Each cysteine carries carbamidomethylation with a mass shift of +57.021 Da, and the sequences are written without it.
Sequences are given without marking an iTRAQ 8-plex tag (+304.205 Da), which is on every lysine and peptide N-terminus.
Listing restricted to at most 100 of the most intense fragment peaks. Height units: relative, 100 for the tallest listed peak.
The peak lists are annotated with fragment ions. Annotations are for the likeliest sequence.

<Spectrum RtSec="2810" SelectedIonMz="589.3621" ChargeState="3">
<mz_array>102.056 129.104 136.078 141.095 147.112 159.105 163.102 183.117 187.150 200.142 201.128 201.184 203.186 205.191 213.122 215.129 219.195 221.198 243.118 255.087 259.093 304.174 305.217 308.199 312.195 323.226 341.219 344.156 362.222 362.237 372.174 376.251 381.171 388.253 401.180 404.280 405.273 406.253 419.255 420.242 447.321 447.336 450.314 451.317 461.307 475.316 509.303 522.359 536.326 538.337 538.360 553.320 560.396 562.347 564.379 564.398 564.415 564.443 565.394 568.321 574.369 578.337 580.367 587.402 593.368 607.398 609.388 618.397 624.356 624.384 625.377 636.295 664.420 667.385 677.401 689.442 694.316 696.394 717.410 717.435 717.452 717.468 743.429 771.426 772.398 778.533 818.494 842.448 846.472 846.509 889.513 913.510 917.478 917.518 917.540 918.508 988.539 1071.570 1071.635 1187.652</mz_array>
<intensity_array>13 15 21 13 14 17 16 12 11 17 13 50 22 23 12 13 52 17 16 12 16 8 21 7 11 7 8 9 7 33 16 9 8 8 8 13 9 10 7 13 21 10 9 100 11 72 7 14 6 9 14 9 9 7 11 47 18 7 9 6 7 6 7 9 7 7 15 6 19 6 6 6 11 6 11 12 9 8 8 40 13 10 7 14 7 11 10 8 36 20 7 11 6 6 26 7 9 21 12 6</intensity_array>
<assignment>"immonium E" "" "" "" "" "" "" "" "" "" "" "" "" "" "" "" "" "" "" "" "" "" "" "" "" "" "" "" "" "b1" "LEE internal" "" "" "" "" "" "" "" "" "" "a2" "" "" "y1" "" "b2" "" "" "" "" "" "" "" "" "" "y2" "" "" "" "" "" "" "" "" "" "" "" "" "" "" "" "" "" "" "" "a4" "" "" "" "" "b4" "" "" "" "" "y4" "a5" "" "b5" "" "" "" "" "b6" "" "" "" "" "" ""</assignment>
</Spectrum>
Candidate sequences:
1) GLLEEAATLIK [99%]
Elemental formula: C66[13C]14H140N18[15N]2O23; Mass error: -9.4 ppm; Explained intensity: 27%; Bonds covered: 8 of 10; Observed mass: 1765.064 Da

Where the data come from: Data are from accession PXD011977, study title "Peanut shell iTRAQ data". The sample comes from Arachis hypogaea. Recorded for this sample: run type: fraction series; material: shell; extract: high-pH reversed-phase peptide fraction; itraq channels: mixed treatment conditions. Protease for the digest: trypsin. For these measurements the instrument was TripleTOF 5600.